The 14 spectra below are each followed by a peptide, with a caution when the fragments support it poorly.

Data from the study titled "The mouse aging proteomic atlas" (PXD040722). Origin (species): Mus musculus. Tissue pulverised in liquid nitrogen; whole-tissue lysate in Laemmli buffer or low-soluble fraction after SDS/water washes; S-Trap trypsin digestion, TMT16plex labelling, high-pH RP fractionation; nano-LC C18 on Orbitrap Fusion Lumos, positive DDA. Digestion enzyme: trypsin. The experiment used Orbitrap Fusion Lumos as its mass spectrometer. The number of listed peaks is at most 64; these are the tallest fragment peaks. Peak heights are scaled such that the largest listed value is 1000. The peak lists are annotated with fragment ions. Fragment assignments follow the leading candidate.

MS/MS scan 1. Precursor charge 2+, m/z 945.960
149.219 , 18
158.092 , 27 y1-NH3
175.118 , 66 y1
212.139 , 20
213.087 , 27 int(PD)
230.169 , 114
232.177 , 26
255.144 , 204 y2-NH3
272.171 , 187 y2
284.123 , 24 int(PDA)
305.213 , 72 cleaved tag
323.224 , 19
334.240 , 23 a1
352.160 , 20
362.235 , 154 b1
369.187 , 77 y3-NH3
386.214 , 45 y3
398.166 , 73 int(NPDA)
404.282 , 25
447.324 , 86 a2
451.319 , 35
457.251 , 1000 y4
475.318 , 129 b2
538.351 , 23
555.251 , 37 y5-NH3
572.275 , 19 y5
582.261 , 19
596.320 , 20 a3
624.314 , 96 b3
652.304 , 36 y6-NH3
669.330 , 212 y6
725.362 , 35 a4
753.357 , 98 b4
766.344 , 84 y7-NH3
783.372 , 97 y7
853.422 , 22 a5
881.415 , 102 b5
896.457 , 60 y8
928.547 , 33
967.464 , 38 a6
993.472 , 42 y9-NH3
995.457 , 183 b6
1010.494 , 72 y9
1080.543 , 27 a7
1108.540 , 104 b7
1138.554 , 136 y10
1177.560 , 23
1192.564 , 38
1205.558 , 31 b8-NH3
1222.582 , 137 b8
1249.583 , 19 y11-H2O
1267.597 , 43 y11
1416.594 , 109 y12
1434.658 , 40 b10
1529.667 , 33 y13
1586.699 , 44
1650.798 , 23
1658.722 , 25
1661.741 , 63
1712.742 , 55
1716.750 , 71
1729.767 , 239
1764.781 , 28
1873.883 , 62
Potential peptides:
* [+304.2071]-GLC[+45.9877]EQNLNPDANPR	0.90

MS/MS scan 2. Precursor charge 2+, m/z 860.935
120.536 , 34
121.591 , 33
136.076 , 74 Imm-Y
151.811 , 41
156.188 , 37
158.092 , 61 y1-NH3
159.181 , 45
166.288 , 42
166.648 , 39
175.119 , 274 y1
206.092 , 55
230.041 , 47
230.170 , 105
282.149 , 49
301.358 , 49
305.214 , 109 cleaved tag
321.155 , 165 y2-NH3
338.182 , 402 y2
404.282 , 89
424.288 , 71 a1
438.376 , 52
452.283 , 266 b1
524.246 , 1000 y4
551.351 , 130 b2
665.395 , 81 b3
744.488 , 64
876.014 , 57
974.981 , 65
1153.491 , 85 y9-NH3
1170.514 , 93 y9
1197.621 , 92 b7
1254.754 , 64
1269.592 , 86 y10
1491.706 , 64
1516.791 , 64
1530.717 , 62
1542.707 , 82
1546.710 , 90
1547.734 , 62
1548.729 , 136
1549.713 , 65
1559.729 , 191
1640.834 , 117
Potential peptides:
* (tmtpro)-FVNW(kyn)QVDGEYR	0.85
Elemental formula: C72[13C]7H114N18[15N]2O23 | Calculated mass: 1719.8541 Da

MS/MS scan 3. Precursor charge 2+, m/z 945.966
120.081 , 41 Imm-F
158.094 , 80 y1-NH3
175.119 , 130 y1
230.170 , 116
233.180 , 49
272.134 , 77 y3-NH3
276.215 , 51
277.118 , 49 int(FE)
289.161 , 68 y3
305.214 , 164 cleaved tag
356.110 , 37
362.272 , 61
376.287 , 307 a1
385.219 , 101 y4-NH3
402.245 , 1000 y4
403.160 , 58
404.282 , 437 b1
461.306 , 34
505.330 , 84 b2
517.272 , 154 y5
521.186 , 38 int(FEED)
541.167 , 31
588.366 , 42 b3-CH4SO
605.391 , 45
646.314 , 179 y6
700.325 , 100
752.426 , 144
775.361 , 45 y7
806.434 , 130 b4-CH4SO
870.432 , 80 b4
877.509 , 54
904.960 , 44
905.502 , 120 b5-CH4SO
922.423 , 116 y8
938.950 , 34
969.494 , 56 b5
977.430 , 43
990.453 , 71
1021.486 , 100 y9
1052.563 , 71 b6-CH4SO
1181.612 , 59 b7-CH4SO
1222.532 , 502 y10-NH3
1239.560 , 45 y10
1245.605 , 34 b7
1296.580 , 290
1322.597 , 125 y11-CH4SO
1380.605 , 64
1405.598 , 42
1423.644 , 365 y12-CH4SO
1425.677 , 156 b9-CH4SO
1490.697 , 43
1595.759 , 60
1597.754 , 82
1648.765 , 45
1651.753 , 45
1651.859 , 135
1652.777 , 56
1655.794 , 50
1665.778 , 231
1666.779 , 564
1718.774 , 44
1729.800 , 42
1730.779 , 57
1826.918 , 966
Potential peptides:
* (tmtpro)-VTM(ox)W(diox)VFEEDIGGR	0.90
Elemental formula: C77[13C]7H128N18[15N]2O27S | Calculated mass: 1889.9154 Da

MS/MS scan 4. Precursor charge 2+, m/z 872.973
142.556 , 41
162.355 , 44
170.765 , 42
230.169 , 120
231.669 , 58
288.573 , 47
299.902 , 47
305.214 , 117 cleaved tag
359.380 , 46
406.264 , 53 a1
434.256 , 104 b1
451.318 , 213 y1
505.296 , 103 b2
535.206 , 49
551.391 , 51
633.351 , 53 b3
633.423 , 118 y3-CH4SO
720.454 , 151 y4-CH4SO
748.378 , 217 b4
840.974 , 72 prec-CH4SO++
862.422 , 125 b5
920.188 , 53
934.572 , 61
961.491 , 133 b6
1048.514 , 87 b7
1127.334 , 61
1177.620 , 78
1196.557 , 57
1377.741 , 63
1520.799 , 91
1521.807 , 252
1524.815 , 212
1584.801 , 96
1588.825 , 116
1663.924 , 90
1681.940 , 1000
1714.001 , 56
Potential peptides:
* (tmtpro)-EAQN(deam)NVSM(ox)VK(tmtpro)	0.95
Elemental formula: C61[13C]14H127N15[15N]4O25S | Calculated mass: 1743.9322 Da

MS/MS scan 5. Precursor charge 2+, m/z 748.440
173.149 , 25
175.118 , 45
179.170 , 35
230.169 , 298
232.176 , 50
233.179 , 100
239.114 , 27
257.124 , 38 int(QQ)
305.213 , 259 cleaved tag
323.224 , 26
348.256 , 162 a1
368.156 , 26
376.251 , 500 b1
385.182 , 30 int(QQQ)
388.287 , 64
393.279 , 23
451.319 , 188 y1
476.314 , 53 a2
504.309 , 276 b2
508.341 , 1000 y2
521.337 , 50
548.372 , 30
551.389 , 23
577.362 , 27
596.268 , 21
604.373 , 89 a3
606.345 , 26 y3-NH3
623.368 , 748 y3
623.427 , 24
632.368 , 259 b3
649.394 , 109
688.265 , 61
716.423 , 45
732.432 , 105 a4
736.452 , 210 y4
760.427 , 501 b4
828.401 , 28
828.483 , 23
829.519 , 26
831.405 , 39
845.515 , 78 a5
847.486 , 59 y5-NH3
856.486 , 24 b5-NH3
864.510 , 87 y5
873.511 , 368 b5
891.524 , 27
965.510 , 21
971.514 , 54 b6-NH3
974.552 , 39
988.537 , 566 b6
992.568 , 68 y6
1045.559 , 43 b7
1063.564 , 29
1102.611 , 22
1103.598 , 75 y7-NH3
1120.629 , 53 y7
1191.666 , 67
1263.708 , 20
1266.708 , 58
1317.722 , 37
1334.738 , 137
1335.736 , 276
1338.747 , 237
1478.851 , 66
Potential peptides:
* (tmtpro)-AQQQLN(deam)GK(tmtpro)	0.99
Elemental formula: C52[13C]14H112N14[15N]4O20 | Calculated mass: 1494.8651 Da

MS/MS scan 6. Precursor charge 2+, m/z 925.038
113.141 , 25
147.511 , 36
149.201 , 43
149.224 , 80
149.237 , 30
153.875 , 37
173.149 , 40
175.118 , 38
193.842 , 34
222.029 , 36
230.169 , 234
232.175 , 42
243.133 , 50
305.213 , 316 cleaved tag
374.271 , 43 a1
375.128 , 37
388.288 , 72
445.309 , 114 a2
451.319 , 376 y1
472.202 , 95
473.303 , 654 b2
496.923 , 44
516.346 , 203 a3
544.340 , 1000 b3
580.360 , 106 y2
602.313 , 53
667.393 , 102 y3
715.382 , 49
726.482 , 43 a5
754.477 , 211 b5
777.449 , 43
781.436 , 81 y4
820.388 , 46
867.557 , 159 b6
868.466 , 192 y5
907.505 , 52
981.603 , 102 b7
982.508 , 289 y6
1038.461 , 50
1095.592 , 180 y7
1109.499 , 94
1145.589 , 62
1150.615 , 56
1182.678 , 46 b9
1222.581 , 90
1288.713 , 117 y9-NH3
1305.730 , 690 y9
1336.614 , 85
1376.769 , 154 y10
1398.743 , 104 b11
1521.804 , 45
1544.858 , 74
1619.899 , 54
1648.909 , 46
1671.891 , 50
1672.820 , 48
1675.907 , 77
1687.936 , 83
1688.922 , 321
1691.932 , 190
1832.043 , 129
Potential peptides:
* (tmtpro)-PAAPLLNSNSEK(tmtpro)	0.99
Elemental formula: C69[13C]14H139N17[15N]4O25 | Calculated mass: 1848.0602 Da

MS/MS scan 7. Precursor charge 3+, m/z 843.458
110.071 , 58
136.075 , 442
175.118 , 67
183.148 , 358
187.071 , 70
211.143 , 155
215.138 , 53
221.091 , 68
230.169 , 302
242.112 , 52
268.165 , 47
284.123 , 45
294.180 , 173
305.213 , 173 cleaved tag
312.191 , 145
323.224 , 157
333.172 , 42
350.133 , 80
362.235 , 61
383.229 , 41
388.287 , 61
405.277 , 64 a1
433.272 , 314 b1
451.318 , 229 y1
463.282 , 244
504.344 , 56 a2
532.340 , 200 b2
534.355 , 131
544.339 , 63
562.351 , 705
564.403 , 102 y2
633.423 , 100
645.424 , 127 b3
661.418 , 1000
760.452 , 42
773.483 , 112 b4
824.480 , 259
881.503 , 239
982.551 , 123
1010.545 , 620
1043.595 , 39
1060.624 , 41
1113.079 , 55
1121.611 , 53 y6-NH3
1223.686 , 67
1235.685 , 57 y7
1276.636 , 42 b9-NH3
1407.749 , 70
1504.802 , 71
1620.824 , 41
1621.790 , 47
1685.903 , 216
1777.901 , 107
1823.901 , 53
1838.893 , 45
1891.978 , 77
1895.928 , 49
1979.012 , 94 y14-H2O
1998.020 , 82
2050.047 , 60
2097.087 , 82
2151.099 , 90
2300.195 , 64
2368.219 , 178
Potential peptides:
* [+304.2071]-QVLQAGC[+45.9877]SRPW[+31.9898]QEVLK[+304.2071]	0.35

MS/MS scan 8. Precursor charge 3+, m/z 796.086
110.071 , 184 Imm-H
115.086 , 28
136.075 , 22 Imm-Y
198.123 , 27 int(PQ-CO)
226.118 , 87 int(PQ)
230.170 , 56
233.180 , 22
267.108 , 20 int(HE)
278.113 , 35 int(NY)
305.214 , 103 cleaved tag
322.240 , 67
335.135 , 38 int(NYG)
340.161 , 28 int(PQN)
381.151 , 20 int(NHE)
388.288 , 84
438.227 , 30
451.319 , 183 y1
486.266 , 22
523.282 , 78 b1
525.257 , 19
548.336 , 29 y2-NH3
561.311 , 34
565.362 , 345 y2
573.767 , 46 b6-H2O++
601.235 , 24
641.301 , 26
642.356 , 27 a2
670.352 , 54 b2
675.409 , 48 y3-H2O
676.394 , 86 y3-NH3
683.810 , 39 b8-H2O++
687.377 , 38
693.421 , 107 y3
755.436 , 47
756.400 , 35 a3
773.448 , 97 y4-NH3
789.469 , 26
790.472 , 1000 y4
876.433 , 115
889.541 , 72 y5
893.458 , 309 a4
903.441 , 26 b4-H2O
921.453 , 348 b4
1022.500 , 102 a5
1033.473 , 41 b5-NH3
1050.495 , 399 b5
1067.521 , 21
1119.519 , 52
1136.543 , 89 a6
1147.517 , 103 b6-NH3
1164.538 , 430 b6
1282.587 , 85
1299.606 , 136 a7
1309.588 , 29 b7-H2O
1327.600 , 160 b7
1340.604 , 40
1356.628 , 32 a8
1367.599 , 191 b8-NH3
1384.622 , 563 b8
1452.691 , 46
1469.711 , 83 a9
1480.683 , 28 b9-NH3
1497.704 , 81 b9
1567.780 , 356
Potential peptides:
* (tmtpro)-W(diox)FNHENYGLVPQNK(tmtpro)	0.90
Elemental formula: C97[13C]14H162N24[15N]4O30 | Calculated mass: 2385.2363 Da

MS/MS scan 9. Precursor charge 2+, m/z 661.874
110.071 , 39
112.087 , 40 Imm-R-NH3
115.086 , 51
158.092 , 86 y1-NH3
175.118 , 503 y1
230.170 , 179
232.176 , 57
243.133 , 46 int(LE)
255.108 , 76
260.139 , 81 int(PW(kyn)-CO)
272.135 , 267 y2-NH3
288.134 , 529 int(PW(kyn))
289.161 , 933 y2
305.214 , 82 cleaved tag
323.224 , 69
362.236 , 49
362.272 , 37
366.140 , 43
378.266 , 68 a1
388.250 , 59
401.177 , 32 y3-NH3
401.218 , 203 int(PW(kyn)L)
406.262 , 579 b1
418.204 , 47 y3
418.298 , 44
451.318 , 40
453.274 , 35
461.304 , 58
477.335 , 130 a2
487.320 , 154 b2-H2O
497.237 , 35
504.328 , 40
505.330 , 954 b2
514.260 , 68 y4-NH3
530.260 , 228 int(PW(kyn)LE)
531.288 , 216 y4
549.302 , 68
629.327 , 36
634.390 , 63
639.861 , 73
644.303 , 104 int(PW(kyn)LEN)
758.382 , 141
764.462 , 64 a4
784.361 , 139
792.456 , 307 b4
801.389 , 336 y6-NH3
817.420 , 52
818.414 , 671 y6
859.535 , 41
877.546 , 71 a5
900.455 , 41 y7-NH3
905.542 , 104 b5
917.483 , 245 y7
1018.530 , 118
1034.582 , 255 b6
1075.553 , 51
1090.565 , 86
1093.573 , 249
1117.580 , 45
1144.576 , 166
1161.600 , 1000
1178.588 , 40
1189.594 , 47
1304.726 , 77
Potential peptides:
* (tmtpro)-TVPW(kyn)LENR	0.90
Elemental formula: C53[13C]7H96N14[15N]2O17 | Calculated mass: 1321.7315 Da

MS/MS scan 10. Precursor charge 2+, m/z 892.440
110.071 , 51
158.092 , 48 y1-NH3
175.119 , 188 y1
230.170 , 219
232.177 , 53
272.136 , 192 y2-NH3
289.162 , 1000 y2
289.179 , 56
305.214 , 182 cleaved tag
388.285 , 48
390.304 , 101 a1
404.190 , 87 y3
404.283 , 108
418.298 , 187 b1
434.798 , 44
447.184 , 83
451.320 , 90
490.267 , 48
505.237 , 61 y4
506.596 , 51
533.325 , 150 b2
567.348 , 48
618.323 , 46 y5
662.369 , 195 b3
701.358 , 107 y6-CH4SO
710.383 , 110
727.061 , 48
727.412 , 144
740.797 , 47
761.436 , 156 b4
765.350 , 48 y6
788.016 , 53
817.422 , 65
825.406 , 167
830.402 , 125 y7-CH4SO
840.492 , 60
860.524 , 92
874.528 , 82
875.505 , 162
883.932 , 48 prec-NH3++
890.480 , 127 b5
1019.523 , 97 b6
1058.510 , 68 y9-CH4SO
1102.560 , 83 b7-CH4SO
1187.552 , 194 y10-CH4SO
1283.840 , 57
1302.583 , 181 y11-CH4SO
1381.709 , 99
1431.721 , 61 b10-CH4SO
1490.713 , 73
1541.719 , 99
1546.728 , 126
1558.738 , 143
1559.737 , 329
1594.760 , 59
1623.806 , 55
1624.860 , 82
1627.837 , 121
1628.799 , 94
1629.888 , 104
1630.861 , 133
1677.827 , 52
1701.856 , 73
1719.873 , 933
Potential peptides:
* (tmtpro)-IDEVEEM(ox)LTN(deam)NR	0.99
Elemental formula: C67[13C]7H123N17[15N]2O29S | Calculated mass: 1782.8630 Da

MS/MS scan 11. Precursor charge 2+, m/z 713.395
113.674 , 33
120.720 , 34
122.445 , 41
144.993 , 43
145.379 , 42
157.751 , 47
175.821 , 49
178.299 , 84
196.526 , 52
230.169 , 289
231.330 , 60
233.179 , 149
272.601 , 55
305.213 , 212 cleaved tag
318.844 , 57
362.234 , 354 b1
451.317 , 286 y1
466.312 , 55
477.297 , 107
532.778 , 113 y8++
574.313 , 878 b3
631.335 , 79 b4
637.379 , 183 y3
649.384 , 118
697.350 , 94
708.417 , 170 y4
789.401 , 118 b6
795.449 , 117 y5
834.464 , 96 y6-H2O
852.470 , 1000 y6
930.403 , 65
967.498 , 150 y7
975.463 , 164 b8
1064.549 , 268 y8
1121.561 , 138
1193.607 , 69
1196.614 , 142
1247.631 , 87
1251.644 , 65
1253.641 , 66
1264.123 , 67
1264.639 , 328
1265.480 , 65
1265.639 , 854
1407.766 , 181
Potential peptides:
* (tmtpro)-GPN(deam)GSAGEK(tmtpro)	0.99
Elemental formula: C48[13C]14H102N12[15N]4O21 | Calculated mass: 1424.7757 Da

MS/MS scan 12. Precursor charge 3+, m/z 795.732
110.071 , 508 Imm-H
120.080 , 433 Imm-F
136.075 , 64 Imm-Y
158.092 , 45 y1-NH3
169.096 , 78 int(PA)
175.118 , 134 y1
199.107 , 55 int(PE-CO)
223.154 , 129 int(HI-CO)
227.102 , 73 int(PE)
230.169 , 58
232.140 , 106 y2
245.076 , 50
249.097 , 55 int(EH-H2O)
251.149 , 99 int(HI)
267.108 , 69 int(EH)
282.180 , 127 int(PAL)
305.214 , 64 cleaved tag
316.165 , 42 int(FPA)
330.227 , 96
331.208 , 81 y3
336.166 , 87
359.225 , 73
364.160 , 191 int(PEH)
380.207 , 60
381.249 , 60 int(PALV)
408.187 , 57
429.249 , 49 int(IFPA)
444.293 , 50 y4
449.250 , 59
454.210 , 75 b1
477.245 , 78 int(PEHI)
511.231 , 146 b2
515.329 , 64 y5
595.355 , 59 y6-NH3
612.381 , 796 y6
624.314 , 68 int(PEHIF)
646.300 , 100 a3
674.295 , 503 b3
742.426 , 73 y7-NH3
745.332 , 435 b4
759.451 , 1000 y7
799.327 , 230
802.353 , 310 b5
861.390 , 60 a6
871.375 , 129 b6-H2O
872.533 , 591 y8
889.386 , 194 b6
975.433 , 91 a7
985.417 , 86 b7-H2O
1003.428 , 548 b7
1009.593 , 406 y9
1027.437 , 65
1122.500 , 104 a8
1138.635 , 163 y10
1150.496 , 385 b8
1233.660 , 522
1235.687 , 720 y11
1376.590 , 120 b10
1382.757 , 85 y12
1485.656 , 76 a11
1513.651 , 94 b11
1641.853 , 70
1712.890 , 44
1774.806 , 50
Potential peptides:
* [+304.2071]-C[+45.9877]GYAGSNFPEHIFPALVGR	0.90

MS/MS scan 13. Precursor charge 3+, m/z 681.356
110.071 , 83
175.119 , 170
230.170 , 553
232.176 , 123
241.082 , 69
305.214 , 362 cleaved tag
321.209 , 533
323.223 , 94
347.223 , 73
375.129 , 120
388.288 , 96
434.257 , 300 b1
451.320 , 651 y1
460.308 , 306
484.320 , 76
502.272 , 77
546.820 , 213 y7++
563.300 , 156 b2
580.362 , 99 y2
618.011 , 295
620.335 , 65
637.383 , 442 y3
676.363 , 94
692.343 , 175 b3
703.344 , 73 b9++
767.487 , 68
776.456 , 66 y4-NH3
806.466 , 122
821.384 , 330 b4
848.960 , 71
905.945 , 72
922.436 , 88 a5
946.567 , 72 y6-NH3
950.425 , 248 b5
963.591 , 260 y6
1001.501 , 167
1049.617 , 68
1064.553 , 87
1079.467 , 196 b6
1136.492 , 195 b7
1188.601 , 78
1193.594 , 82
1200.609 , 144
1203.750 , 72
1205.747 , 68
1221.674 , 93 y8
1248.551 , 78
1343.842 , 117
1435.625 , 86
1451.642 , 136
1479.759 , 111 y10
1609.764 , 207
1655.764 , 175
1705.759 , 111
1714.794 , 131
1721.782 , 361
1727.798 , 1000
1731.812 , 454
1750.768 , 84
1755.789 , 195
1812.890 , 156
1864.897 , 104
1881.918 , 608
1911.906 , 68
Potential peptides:
* (tmtpro)-EEEEEEGLRGEK(tmtpro)	0.99
Elemental formula: C73[13C]14H142N18[15N]4O33 | Calculated mass: 2041.0461 Da | Cleavage: one end was not made by the enzyme

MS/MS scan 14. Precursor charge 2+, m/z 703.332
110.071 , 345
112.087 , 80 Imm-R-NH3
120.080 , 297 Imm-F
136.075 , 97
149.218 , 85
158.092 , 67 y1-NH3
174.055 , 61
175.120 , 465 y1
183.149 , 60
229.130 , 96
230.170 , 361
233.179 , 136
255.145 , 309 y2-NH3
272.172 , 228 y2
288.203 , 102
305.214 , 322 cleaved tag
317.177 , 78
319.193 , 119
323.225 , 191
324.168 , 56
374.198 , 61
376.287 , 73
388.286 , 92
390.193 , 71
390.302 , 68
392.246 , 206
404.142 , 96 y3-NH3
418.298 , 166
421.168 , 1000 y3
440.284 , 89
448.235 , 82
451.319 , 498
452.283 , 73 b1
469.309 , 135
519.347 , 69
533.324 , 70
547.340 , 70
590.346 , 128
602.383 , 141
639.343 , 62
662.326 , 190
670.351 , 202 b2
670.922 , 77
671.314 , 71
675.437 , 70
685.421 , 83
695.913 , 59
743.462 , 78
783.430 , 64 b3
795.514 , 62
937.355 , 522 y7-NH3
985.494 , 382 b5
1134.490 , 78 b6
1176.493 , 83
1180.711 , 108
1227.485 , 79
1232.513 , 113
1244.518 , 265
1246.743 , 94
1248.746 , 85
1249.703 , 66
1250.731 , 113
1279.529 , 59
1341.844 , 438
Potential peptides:
* [+304.2071]-FW[+31.9898]LSDC[+45.9877]PR	0.40